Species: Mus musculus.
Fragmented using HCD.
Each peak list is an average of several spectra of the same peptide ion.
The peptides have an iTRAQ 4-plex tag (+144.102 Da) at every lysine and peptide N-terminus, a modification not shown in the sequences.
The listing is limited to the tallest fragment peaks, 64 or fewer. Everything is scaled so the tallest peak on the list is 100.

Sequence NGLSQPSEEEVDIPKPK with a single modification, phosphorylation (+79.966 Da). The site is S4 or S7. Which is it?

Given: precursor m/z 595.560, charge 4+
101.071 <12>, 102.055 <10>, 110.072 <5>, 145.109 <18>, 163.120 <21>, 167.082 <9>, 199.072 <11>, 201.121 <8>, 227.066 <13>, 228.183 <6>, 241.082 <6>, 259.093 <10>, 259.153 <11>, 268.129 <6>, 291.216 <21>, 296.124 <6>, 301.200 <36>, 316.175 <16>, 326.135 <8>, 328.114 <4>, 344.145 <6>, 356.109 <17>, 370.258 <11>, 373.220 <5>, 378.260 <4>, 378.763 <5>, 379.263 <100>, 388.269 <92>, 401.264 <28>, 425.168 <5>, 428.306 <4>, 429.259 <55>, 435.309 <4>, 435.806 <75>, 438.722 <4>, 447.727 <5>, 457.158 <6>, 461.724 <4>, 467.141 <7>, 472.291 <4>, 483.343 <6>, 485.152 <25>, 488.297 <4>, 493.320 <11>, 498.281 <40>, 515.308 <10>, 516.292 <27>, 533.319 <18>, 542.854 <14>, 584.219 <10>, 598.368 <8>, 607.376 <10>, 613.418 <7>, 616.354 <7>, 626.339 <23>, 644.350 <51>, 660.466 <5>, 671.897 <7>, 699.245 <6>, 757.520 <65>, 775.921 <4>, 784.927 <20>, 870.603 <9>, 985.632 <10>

NGLSQPS(+79.97)EEEVDIPKPK, with S7 as the site. The ions b4+ at 516.292 and b5+ at 644.350 fit S7 and not S4.

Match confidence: 98%
Ions assigned: 101.071 (immonium Q); 102.055 (immonium E); 145.109 (whole tag); 201.121 (LS internal); 241.082 (EE-H2O internal); 259.093 (EE internal); 259.153 (b1+); 291.216 (y1+); 316.175 (b2+); 326.135 (EVD-H2O internal); 344.145 (EVD internal); 370.258 (y2-H2O+); 379.263 (y4++); 388.269 (y2+); 401.264 (a3+); 429.259 (b3+); 435.806 (y5++); 483.343 (IPK internal); 488.297 (a4+); 493.320 (y6++); 498.281 (b4-H2O+); 516.292 (b4+); 542.854 (y7++); 598.368 (y8-H2O++); 607.376 (y8++); 616.354 (a5+); 626.339 (b5-H2O+); 644.350 (b5+); 660.466 (y3+); 671.897 (y9++); 757.520 (y4+); 870.603 (y5+); 985.632 (y6+)